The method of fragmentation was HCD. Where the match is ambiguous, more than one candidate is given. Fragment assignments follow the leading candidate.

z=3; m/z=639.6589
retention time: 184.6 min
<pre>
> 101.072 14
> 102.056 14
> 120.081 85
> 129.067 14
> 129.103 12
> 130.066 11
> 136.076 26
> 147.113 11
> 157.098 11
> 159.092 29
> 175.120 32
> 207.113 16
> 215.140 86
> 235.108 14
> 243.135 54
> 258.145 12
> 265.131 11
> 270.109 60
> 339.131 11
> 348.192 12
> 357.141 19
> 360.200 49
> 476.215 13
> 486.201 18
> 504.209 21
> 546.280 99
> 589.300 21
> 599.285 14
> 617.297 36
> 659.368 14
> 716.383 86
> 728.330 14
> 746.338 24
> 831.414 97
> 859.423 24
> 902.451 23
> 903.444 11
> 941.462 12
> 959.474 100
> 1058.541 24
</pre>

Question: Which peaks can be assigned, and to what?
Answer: {"175.12": "y1", "360.20": "y3", "546.28": "y4", "659.37": "y5", "716.38": "y6", "831.41": "y7", "902.45": "y8", "959.47": "y9", "1058.54": "y10", "243.14": "b2", "746.34": "b7", "859.42": "b8", "265.13": "y4-NH3^2+", "728.33": "b7-H2O", "215.14": "a2", "129.07": "int(GA)", "129.10": "int(VG-CO)", "157.10": "int(VG)", "207.11": "int(SF-CO)", "235.11": "int(SF)", "270.11": "int(PGD)", "348.19": "int(SFL)", "357.14": "int(PGDS)", "504.21": "int(PGDSF)", "617.30": "int(PGDSFL)", "101.07": "immonium Q", "102.06": "immonium E", "120.08": "immonium F", "159.09": "immonium W"}

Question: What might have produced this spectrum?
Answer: LEPGDSFLVGAN[Deamidated]GIWGQR
Conf.: secure

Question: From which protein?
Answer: Alanine--glyoxylate aminotransferase (AGXT, P21549), residues 94 to 111.